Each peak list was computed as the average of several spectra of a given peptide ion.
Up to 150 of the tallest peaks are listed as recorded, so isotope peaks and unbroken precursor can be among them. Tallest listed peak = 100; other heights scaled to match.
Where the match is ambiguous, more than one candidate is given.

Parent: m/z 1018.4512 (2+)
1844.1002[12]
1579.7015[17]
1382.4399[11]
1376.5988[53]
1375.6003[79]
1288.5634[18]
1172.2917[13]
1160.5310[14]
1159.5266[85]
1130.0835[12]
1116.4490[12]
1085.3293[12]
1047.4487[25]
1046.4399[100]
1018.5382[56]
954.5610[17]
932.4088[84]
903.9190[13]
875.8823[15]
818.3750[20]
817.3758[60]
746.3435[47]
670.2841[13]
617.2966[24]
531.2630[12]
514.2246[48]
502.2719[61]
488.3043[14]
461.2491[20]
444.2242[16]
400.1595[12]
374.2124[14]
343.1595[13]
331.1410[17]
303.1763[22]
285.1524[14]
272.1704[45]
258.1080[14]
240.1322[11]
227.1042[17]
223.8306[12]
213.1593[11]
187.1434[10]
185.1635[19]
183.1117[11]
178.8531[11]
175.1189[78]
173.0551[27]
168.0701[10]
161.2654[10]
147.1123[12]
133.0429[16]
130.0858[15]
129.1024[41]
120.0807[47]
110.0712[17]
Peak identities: 120.0807 immonium F | 173.0551 b1 | 175.1189 y1 | 285.1524 internal IGN | 303.1763 y2 | 343.1595 b3 | 374.2124 y3 | 502.2719 y4 | 514.2246 b5 | 617.2966 y5 | 746.3435 y6 | 817.3758 y7 | 818.3750 y7+i | 875.8823 y16²⁺ | 932.4088 y8 | 1046.4399 y9 | 1047.4487 y9+i | 1159.5266 y10 | 1160.5310 y10+i | 1288.5634 y11 | 1375.6003 y12 | 1376.5988 y12+i | 1579.7015 y14
Possible sequences:
1. [Carbamyl]-EIGNGFSELNDAEDQAQR	near certain
Monoisotopic mass: 2034.8879 Da
From protein: Lysine--tRNA ligase (lysS, P0A8N3)
Residues whose order the peaks leave open: none

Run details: Organism(s): Escherichia coli. Precursors were fragmented using HCD.